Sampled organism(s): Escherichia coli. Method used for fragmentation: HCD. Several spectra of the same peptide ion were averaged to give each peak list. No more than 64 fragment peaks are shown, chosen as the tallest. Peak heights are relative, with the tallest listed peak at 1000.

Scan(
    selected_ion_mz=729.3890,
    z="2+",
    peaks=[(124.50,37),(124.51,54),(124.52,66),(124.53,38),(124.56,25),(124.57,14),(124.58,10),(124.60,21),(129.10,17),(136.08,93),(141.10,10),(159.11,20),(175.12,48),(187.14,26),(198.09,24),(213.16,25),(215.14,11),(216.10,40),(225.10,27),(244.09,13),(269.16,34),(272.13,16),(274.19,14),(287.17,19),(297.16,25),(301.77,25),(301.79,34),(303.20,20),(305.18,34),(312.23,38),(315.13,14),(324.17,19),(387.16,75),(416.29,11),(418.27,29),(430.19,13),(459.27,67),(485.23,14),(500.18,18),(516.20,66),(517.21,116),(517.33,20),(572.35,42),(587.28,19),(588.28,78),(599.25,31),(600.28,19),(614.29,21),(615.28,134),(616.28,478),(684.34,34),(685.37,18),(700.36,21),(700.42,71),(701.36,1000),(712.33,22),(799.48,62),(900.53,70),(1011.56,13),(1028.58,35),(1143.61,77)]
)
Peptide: AGSVDQTVQLGQVR (99%)
Modifications: none
Elemental formula: C60H104N20O22
Calculated monoisotopic mass: 1456.7634 Da
Explained intensity: 15%
Organism: Escherichia coli
Order not shown by the fragments: A1-S3, V8-Q9, G11-Q12
Peak labels: 175.12 y1; 198.09 b3-H2O; 216.10 b3; 274.19 y2; 297.16 b4-H2O; 430.19 b5; 459.27 y4; 572.35 y5; 799.48 y7; 900.53 y8; 1011.56 y9-NH3; 1028.58 y9; 1143.61 y10